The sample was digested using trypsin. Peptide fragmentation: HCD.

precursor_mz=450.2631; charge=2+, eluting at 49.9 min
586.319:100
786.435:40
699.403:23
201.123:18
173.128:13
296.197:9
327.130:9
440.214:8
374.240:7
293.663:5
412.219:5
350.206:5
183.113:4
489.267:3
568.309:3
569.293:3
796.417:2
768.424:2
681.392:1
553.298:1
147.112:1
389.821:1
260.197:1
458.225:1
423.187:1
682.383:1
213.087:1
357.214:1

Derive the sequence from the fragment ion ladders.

The precursor has m/z 450.2631 and charge 2+, which gives a neutral mass of 898.512 Da.

Reading from the C-terminal end, the y series starts at water plus a proton (19.018):
y1 147.112: +128.094 = K
y2 260.197: +113.085 = L/I
y3 374.240: +114.043 = N
y4 489.267: +115.027 = D
y5 586.319: +97.052 = P
y6 699.403: +113.084 = L/I
y7 786.435: +87.032 = S
From the final y ion to the whole peptide (MH+): 113.08 = L/I

Record: peptide ISIPDNLK, matched; mass 898.512 Da, calculated. Telling L from I takes more than these masses.

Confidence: confident, 99%
Matched peaks: 147.11 y1, 260.20 y2, 374.24 y3, 489.27 y4, 586.32 y5, 293.66 y5^2+, 699.40 y6, 350.21 y6^2+, 786.44 y7, 201.12 b2, 357.21 y3-NH3, 568.31 y5-H2O, 569.29 y5-NH3, 681.39 y6-H2O, 682.38 y6-NH3, 768.42 y7-H2O, 183.11 b2-H2O, 296.20 b3-H2O, 173.13 a2, 213.09 internal-PD, 327.13 internal-PDN, 440.21 internal-IPDN